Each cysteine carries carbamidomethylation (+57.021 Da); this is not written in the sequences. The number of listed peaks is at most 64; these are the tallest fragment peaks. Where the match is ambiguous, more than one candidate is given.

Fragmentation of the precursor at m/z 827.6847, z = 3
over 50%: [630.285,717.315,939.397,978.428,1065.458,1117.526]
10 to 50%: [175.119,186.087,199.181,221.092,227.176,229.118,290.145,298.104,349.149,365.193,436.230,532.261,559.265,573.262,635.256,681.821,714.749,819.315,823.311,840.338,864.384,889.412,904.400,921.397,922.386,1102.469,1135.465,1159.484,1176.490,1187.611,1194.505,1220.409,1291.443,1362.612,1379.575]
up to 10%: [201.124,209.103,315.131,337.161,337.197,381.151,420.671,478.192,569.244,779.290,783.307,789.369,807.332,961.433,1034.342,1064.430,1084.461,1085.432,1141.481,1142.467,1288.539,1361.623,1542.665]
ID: QDHPSSMGVYGQESGGFSGPGEN[+0.9840]R 99%
Precursor error: +1.0 ppm | Matched intensity: 58% | Bond coverage: 16 of 23 | Source protein: RNA-binding protein EWS (EWSR1, Q01844) | Residues: 269-292 | Measured neutral mass: 2480.032 Da | Residues the ladder does not order: Q1-H3, P4-M7, P20-E22
Matched peaks:
m/z 175.119: y1
m/z 186.087: internal GQ
m/z 221.092: internal YG
m/z 290.145: y2
m/z 315.131: internal GQE
m/z 349.149: internal YGQ
m/z 381.151: b3
m/z 420.671: b8^2
m/z 478.192: internal YGQE
m/z 573.262: y5
m/z 630.285: y6
m/z 717.315: y7
m/z 783.307: b7
m/z 823.311: b8-17
m/z 840.338: b8
m/z 864.384: y8
m/z 921.397: y9
m/z 939.397: b9
m/z 978.428: y10
m/z 1065.458: y11
m/z 1084.461: b10-18
m/z 1085.432: b10-17
m/z 1102.469: b10
m/z 1141.481: b11-18
m/z 1142.467: b11-17
m/z 1159.484: b11
m/z 1176.490: y12-18
m/z 1194.505: y12
m/z 1379.575: y14

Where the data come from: Sample: Homo sapiens. Sample details: material: peripheral blood mononuclear cell nuclear extract; treatment: none (nuclear proteome); extract: nuclear extract, FASP digest; method: label-free, SAX fractionation; fraction: SAX pH 4. The protease used was trypsin. Tandem mass spectra were obtained by HCD.